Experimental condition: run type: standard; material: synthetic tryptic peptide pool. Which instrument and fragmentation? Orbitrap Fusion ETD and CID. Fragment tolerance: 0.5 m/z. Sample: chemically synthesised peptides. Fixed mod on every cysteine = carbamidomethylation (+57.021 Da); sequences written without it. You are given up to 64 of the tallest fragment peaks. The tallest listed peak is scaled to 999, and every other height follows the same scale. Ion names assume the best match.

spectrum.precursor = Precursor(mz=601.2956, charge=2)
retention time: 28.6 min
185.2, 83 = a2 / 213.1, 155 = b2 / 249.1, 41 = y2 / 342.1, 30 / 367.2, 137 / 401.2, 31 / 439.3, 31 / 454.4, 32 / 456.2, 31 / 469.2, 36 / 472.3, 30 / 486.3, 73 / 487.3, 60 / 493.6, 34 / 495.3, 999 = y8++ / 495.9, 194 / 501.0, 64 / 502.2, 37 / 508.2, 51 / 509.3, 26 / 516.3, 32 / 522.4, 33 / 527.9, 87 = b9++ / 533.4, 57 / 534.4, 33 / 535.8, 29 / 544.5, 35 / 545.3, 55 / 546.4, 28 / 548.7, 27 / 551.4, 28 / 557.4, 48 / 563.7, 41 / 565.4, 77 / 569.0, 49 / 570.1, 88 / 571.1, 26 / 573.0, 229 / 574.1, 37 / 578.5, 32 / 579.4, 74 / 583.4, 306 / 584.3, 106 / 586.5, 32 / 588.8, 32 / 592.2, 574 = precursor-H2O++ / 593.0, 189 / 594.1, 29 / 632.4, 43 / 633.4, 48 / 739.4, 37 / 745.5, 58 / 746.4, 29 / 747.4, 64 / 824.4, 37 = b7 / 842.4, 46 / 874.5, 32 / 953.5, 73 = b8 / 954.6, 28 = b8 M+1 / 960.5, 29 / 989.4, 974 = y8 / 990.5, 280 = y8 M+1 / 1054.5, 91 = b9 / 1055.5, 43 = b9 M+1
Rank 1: LVPVHYDETE, 99%
PTMs: none | Calculated monoisotopic mass: 1200.5663 Da | Precursor error: +8.6 ppm | Backbone bonds with an ion: 4 of 9 | Termini: one end was not made by the enzyme | Order not shown by the fragments: L1-V2, P3-D7